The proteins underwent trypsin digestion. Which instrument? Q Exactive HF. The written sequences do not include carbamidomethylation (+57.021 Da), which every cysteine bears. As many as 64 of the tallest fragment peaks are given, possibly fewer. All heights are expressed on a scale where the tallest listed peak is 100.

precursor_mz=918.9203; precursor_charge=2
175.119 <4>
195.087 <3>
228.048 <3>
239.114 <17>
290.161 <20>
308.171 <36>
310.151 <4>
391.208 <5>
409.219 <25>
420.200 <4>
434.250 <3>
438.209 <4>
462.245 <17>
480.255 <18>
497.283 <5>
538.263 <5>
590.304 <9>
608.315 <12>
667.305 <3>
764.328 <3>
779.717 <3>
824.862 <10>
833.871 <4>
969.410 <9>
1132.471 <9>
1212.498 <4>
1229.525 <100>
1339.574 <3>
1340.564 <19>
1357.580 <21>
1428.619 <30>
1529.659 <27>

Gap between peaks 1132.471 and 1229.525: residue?
Taking the difference yields 97.054, in agreement with proline (P), residue mass 97.053.

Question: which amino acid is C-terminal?
Arginine (R)

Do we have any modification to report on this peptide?
No modifications to list.

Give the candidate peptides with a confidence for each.
AVHTAQPYGMNEEFSR
Estimated probability: 99%

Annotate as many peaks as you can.
y_1 175.119
y_4 538.263
y_5 667.305
y_8 969.410
y_9 1132.471
y_10 1229.525
y_11 1357.580
y_13 1529.659
y_14++ 833.871
b_3 308.171
b_4 409.219
b_5 480.255
b_6 608.315
b_13 1428.619
y_6-NH3 764.328
y_10-NH3 1212.498
y_11-H2O 1339.574
y_11-NH3 1340.564
y_14-H2O++ 824.862
b_3-H2O 290.161
b_4-H2O 391.208
b_5-H2O 462.245
b_6-H2O 590.304
internal HT 239.114
internal HTA 310.151
internal HTAQ 438.209

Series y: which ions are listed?
y1, y4, y5, y8, y9, y10, y11, y13 and y14.